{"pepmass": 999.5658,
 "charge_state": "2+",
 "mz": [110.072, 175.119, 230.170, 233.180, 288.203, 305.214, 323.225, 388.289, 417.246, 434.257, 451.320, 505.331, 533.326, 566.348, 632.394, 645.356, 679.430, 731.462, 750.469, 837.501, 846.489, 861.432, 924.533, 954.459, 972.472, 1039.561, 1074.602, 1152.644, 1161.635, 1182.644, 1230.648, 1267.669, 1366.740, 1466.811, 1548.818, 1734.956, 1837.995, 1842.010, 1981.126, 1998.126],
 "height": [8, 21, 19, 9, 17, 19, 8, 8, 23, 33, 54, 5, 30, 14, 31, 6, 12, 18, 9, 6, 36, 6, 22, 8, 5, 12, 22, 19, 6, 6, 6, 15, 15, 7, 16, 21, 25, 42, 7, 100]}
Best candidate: (tmtpro)-EVVVDLDSSALN(deam)K(tmtpro) 99%
Modified residues: a TMTpro tag on the N-terminus, deamidation on N12 and a TMTpro tag on K13; Molecular formula: C75[13C]14H150N16[15N]4O30; Theoretical neutral mass: 1997.1178 Da; Intensity explained: 65%; Bonds covered: 12 of 12; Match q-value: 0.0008; Species: Python bivittatus; Measured neutral mass: 1997.117 Da
Peak assignments: 451.320 [y1]; 566.348 [y2]; 679.430 [y3]; 750.469 [y4]; 837.501 [y5]; 924.533 [y6]; 1039.561 [y7]; 1152.644 [y8]; 1267.669 [y9]; 1366.740 [y10]; 434.257 [b1]; 533.326 [b2]; 632.394 [b3]; 731.462 [b4]; 846.489 [b5]; 1074.602 [b7]; 1161.635 [b8]; 1230.648 [b9-H2O]; 505.331 [a2]; 1998.126 [parent]; 305.214 [cleaved tag]

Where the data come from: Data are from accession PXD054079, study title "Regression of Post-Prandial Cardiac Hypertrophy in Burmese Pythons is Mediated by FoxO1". The analysed material came from Python bivittatus. Conditions of this sample: material: heart ventricle tissue; mixed: pooled feeding timepoints (TMT multiplex). Protease used: trypsin. The instrument was Q Exactive HF-X. Fragment peaks have been charge-reduced to 1+ wherever their charge could be determined.